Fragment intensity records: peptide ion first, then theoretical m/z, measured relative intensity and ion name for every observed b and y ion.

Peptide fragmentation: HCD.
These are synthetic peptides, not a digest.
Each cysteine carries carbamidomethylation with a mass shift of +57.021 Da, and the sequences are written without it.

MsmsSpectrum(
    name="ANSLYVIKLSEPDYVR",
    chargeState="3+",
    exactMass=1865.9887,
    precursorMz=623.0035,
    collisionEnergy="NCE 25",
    mz=[175.119,186.087,273.119,274.187,325.169,386.203,437.251,489.748,549.267,552.278,553.796,610.338,648.335,649.330,659.872,741.404,761.419,778.373,797.946,841.462,865.405,898.483,978.489,1002.598,1106.584,1218.673,1219.668],
    height=[1,21,13,1,20,3,4,1,2,2,12,19,2,33,28,100,1,7,24,66,13,7,11,1,4,1,3],
    ion=["y1","b2","b3","y2","y5++","b4","y3","y8++","b5","y4","y9++","y10++","b6","y5","y11++","y12++","b7","y6","y13++","y14++","y7","y15++","y8","b9","y9","b11","y10"]
)

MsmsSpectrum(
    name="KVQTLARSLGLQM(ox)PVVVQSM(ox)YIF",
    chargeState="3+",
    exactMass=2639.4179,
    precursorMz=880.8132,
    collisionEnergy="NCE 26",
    mz=[166.086,279.170,356.229,442.234,499.311,527.822,570.361,584.364,648.393,721.911,770.437,819.972,869.506,919.040,983.069,997.615,1026.585,1054.637,1100.103,1181.635],
    height=[9,19,2,3,3,2,3,3,9,38,3,46,100,71,52,3,17,3,43,25],
    ion=["y1","y2","b3","y3","b9++","b10++","b5","b11++","b12++","b13++","b14++","b15++","b16++","b17++","b18++","b9","b19++","b10","b20++","b21++"]
)

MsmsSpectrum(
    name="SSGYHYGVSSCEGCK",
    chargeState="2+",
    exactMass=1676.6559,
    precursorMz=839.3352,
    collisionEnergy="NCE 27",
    mz=[364.165,532.215,642.261,695.278,740.270,752.300,752.303,827.302,851.368,926.371,983.392,1146.455,1283.514,1314.505,1371.527],
    height=[34,63,87,65,16,41,41,63,50,18,98,100,33,24,19],
    ion=["y3","b5","y11++","b6","y6","b7","y13++","y7","b8","y8","y9","y10","y11","b12","b13"]
)

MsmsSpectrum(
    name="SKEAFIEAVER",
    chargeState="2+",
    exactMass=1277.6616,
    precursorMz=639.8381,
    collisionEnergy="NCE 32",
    mz=[175.119,216.134,304.162,345.177,403.230,416.214,432.235,474.267,532.275,563.282,596.322,603.310,676.366,716.394,805.409,863.462,876.446,934.499,975.515,1063.542],
    height=[11,43,4,25,4,12,1,18,1,7,11,31,4,45,2,60,1,75,1,100],
    ion=["y1","b2","y2","b3","y3","b4","y7++","y4","y9++","b5","y10++","y5","b6","y6","b7","y7","b8","y8","b9","y9"]
)